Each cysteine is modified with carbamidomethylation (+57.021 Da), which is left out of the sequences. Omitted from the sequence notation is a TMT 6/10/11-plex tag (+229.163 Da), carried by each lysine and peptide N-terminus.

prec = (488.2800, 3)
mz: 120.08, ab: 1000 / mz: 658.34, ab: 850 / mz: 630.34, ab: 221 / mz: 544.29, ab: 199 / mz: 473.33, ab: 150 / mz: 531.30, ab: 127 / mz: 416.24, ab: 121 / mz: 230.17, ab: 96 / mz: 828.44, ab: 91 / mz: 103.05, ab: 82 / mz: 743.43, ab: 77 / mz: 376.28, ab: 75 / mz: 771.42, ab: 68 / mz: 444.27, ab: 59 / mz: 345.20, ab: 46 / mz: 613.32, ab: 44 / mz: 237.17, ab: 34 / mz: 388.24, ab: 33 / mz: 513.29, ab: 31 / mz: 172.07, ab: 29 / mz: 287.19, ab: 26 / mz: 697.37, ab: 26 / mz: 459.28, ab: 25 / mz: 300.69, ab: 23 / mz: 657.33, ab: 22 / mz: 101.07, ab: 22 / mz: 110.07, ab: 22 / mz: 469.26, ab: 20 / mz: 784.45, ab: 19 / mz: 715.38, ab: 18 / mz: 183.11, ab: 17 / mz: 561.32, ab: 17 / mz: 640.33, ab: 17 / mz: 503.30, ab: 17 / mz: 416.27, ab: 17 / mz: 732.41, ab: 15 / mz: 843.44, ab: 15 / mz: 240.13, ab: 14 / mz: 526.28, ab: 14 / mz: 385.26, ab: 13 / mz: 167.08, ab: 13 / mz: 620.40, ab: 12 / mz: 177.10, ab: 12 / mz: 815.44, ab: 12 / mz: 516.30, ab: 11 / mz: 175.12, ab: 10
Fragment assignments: 376.28 -> y1 +K, 473.33 -> y2 +P, 237.17 -> y2++, 620.40 -> y3 +F, 345.20 -> b1 +D, 444.27 -> b2 +V, 531.30 -> b3 +S, 715.38 -> b5 +PS, 843.44 -> b6 +Q, 513.29 -> b3-H2O, 697.37 -> b5-H2O, 416.27 -> a2, 503.30 -> a3, 815.44 -> a6, 101.07 -> immonium Q, 120.08 -> immonium F, 230.17 -> tag ion
Putative peptide: DVSPSQFPK (probable, 90%)
Chemical formula: C61[13C]8H109N13[15N]2O19
Monoisotopic mass: 1461.8233 Da
Share of listed intensity explained: 45%
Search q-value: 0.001
Source protein: Nascent polypeptide-associated complex subunit alpha, muscle-specific form (Naca, P70670)
Position in protein: 927-935
Order taken from the database: P4-S5

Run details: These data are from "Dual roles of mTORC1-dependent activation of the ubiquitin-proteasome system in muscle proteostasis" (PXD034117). This sample is of Mus musculus origin. Conditions of this sample: material: skeletal muscle. Peptides were generated by digestion with trypsin. Source instrument: Q Exactive HF.